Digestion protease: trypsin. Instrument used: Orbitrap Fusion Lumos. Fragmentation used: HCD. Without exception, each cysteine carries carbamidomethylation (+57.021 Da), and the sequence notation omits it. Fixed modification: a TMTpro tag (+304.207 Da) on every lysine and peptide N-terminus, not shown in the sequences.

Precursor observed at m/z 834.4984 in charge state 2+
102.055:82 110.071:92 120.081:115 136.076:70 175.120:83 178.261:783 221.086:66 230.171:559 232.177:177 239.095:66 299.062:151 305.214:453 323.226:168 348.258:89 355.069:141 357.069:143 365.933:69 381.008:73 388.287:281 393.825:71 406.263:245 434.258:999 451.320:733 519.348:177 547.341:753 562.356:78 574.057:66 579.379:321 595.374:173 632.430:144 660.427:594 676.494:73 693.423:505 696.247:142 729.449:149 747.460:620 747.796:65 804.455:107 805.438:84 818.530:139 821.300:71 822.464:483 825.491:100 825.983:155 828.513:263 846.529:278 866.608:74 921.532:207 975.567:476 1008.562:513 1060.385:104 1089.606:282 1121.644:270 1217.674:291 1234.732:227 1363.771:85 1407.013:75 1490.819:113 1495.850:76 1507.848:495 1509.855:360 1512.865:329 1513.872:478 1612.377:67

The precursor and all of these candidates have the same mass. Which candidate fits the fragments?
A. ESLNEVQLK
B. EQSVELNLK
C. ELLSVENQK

Which one? C, ELLSVENQK.

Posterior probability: 99%
Marked peaks: 102.055 [immonium E], 305.214 [tag ion], 406.263 [a1], 434.258 [b1], 451.320 [y1], 519.348 [a2], 547.341 [b2], 562.356 [y2-NH3], 579.379 [y2], 632.430 [a3], 660.427 [b3], 693.423 [y3], 729.449 [b4-H2O], 747.460 [b4], 804.455 [y4-H2O], 805.438 [y4-NH3], 818.530 [a5], 822.464 [y4], 825.491 [prec-H2O 2+], 825.983 [prec-NH3 2+], 828.513 [b5-H2O], 846.529 [b5], 921.532 [y5], 975.567 [b6], 1008.562 [y6], 1089.606 [b7], 1121.644 [y7], 1217.674 [b8], 1234.732 [y8]